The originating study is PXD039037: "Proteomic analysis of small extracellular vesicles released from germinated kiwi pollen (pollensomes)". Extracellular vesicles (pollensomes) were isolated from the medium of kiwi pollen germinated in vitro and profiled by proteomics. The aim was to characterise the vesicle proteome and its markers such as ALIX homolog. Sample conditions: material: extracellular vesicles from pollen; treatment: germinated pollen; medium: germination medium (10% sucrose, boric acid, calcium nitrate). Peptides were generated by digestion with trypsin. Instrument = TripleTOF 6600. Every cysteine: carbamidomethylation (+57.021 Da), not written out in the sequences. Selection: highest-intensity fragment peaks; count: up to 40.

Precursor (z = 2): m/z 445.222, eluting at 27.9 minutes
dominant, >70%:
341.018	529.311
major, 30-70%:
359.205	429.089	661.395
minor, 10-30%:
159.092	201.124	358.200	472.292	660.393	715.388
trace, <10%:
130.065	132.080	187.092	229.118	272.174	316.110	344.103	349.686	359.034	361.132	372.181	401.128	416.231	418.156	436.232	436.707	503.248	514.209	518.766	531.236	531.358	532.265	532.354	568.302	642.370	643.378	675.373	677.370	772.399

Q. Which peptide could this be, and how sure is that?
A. EGSSGISPR, very strong

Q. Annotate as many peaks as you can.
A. 529.311 = y5; 359.205 = y3; 472.292 = y4; 361.132 = b4; 503.248 = a6; 436.707 = parent-NH3++; 418.156 = b5; 372.181 = y8-NH3++; 272.174 = y2; 531.236 = b6

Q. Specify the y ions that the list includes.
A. y2, y3, y4 and y5.

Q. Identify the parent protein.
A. Serine/threonine-protein kinase (CEY00_Acc06363, A0A2R6RFH3), residues 2 to 10.

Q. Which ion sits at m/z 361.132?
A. The peak at m/z 361.132 belongs to b4, i.e. the first 4 residues (EGSS), charge 1+.